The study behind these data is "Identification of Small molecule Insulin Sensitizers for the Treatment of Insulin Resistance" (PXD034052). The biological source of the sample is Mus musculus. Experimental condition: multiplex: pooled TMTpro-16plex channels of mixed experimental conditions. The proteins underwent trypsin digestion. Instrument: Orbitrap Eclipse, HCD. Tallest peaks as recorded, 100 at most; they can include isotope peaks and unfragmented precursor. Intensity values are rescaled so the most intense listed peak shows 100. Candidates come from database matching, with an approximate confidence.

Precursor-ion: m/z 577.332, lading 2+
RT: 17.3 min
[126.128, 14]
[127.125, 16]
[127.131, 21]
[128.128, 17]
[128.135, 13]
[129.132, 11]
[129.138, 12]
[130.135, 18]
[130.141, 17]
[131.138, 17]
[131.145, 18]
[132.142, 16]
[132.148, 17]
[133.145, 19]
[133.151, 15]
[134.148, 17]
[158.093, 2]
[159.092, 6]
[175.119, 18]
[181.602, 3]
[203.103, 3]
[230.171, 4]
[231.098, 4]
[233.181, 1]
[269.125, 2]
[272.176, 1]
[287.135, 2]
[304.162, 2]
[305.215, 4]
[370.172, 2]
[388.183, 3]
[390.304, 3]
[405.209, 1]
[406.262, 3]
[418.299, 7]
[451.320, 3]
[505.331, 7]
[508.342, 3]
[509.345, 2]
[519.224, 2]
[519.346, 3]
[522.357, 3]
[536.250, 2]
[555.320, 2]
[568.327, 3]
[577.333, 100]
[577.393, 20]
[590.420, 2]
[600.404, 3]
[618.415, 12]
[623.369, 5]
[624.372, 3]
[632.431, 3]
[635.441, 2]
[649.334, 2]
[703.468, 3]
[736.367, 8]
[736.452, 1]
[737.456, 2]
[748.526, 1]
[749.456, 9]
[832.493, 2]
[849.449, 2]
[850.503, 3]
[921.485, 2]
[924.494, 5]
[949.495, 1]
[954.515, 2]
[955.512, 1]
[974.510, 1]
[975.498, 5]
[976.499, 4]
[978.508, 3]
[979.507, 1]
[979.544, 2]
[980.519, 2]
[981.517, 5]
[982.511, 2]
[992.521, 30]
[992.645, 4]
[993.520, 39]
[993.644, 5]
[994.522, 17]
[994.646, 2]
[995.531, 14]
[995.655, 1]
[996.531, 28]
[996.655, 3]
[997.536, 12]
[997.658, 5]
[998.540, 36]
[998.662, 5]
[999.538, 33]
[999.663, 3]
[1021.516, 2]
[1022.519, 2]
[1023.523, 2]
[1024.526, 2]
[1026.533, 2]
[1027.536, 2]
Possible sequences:
#1 [TMTpro]-ISIMTER (98%)
Formula: C43[13C]7H89N11[15N]2O15S
Share of listed intensity explained: 55%
Bonds covered: 6 of 6
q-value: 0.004
Precursor neutral mass: 1152.649 Da
Peptide ends: one end was not made by the enzyme
Marked peaks: [(126.128, "reporter"), (127.125, "reporter"), (127.131, "reporter"), (128.128, "reporter"), (128.135, "reporter"), (129.132, "reporter"), (129.138, "reporter"), (130.135, "reporter"), (130.141, "reporter"), (131.138, "reporter"), (131.145, "reporter"), (132.142, "reporter"), (132.148, "reporter"), (133.145, "reporter"), (133.151, "reporter"), (134.148, "reporter"), (158.093, "y1-NH3"), (175.119, "y1"), (287.135, "y2-NH3"), (304.162, "y2"), (305.215, "intact tag"), (388.183, "y3-NH3"), (390.304, "a1"), (405.209, "y3"), (418.299, "b1"), (505.331, "b2"), (519.224, "y4-NH3"), (536.250, "y4"), (568.327, "p-H2O^2"), (577.333, "p^2"), (590.420, "a3"), (600.404, "b3-H2O"), (618.415, "b3"), (649.334, "y5"), (736.367, "y6"), (749.456, "b4"), (832.493, "b5-H2O"), (850.503, "b5"), (979.544, "b6")]